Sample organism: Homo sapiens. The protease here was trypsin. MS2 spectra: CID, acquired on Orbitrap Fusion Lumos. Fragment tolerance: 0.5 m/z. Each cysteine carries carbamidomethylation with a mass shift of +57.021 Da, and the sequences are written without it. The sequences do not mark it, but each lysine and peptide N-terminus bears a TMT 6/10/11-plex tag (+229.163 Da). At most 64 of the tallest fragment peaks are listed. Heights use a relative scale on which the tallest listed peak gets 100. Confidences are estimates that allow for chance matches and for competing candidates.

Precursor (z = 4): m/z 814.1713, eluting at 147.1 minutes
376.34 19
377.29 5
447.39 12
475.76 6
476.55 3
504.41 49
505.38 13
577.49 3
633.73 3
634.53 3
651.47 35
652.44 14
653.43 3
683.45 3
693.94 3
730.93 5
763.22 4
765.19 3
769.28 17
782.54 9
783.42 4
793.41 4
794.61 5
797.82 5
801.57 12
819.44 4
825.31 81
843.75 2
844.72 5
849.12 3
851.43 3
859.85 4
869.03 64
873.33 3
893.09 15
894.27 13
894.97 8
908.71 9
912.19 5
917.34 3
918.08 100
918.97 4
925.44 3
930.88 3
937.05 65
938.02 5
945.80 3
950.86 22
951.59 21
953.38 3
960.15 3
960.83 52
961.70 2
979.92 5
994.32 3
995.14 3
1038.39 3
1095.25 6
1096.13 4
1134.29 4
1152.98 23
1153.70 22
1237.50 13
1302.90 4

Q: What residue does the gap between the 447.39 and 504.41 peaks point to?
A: A gap of 57.02 fits glycine (G), residue mass 57.02.

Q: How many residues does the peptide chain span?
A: Peptide length = 27 residues.

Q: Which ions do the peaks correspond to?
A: y(1)+ +K = 376.34; y(2)+ +A = 447.39; y(3)+ +G = 504.41; y(4)+ +F = 651.47; y(5)+ +M = 782.54; y(17)++ = 995.14; y(24)+++ = 893.09; b(14)++ = 844.72; b(16)++ +VI = 950.86; b(17)++ +S = 994.32; b(19)++ +SD = 1095.25; b(20)++ +D = 1152.98; y(1)+ isotope = 377.29; y(3)+ isotope = 505.38; y(4)+ isotope = 652.44; y(5)+ isotope = 783.42

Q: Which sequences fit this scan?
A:
1. NHPVATLMATGHPMVISSDDPAMFGAK 0.99

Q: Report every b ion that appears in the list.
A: b14, b16, b17, b19 and b20.

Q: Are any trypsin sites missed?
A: None.